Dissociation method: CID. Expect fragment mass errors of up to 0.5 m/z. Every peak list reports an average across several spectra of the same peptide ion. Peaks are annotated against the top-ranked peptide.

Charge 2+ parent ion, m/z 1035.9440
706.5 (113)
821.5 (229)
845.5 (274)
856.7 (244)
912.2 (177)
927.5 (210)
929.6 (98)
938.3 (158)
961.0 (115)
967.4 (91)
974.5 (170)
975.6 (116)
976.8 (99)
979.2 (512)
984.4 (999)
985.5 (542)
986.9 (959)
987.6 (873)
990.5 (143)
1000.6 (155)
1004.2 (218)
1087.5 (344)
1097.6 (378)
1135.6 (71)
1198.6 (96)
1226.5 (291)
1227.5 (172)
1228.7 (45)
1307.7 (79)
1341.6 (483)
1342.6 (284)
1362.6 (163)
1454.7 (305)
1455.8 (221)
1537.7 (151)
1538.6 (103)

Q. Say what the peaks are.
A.
mz,ion
845.5,b7
856.7,y15++
927.5,y8
967.4,y9-NH3
974.5,b8
975.6,b8 M+1
984.4,y9
985.5,y9 M+1
1087.5,b9
1097.6,y10
1226.5,y11
1227.5,y11 M+1
1307.7,b11
1341.6,y12
1342.6,y12 M+1
1454.7,y13
1455.8,y13 M+1
1537.7,b13
1538.6,b13 M+1

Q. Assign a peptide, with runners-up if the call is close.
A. DDEEKLDEIGYDDIGGC[Carbamidomethyl]K (firm, 99%)